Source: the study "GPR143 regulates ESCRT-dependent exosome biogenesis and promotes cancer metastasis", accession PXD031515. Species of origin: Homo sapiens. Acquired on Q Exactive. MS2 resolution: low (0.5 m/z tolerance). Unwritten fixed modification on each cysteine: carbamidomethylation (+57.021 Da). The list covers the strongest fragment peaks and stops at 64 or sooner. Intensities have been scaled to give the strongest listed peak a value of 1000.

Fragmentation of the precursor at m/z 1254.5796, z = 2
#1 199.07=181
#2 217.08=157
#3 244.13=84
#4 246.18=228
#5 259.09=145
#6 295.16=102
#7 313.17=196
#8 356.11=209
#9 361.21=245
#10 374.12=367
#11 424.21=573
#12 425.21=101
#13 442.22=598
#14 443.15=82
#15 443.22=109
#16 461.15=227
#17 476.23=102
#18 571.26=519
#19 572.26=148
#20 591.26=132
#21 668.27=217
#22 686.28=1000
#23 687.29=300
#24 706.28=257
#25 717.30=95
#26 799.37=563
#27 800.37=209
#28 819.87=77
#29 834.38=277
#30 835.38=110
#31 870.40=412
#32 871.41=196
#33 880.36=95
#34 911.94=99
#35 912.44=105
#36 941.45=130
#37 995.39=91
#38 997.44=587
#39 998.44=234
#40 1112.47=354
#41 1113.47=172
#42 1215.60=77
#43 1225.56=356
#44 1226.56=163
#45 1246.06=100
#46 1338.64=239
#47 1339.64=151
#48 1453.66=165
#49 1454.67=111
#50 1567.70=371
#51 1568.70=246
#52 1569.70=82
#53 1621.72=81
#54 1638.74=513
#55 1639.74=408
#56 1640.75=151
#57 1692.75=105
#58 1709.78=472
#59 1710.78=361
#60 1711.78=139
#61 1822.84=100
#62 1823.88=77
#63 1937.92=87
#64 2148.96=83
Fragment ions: none made
Interpretation: unknown